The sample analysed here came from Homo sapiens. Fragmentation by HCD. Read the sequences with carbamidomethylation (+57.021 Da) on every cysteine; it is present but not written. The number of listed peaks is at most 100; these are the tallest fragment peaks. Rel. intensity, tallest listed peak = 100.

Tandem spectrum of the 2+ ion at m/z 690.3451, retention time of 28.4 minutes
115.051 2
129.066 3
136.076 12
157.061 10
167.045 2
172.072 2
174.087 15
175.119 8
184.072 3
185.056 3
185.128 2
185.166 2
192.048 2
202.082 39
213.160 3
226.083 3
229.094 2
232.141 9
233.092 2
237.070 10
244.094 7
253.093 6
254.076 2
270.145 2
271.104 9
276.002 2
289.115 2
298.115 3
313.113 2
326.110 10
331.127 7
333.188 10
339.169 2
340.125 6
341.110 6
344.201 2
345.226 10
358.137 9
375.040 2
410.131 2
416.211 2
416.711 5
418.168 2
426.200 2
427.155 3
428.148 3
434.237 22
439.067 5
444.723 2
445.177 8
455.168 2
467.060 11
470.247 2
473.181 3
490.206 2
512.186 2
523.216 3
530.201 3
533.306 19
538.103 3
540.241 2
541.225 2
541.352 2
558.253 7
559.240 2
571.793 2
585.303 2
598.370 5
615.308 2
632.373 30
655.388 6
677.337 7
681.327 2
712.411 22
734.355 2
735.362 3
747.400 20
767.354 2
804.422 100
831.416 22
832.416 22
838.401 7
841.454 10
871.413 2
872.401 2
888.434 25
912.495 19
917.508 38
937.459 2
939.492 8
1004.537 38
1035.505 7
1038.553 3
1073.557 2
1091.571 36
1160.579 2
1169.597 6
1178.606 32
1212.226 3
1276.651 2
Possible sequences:
#1 NSSSSLGDVVTGTR (firm)
Chemical formula: C54H94N18O24
Calculated monoisotopic mass: 1378.6688 Da
Share of listed intensity explained: 53%
Cleavages seen: 11 of 13
Residues the ladder does not order: N1-S2, G12-T13
Marked peaks: a2 (174.087), y1 (175.119), b2-H2O (184.072), b2-NH3 (185.056), b2 (202.082), b3-H2O (271.104), b3 (289.115), y3 (333.188), b4-H2O (358.137), y4 (434.237), y5 (533.306), b6-H2O (558.253), b6-NH3 (559.240), y6 (632.373), y7 (747.400), y8 (804.422), y9 (917.508), y10 (1004.537), y11-H2O (1073.557), y11 (1091.571), y12 (1178.606)